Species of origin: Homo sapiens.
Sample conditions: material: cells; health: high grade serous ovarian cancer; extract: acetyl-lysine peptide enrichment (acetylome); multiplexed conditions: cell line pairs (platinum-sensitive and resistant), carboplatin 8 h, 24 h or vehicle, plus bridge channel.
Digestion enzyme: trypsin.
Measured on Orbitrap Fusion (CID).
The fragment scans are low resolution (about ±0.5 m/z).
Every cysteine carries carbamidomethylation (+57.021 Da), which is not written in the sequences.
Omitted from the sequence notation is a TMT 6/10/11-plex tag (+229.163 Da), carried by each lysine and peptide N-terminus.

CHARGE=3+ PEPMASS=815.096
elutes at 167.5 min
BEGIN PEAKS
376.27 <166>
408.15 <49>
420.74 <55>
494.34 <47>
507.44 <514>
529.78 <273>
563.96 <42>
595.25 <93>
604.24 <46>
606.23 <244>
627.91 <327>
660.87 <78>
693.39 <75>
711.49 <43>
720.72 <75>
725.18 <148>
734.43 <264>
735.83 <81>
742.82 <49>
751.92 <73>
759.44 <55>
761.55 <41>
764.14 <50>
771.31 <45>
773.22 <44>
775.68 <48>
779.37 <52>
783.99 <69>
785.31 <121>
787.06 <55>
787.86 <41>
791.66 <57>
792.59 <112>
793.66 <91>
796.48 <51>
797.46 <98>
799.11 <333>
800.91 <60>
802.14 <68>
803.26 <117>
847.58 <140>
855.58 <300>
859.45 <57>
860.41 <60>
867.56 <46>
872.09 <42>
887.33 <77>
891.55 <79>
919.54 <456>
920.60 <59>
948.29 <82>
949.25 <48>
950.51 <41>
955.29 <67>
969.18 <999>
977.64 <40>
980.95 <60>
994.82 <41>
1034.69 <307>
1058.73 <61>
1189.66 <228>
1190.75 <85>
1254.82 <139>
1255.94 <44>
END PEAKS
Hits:
1) HNIMDFAMPYFIQVMK, probability 0.99
Mods: only the fixed ones
Elemental formula: C108[13C]8H177N23[15N]2O26S3
Calculated monoisotopic mass: 2442.2668 Da
Intensity explained: 67%
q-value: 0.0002
Protein's organism: Homo sapiens
Neutral mass: 2442.266 Da
Residues whose order the peaks leave open: H1-D5, F6-A7, P9-Y10
Annotated peaks: 376.27: y_1, 420.74: b_5++, 507.44: y_2, 529.78: b_7++, 595.25: b_8++, 606.23: y_3, 627.91: y_8++, 693.39: y_9++, 725.18: b_10++ or b_4, 734.43: y_4, 799.11: b_11++, 847.58: y_5, 855.58: b_12++, 919.54: b_13++, 969.18: b_14++, 994.82: y_6, 1034.69: b_15++, 1058.73: b_7, 1189.66: b_8, 1190.75: b_8 isotope, 1254.82: y_8, 1255.94: y_8 isotope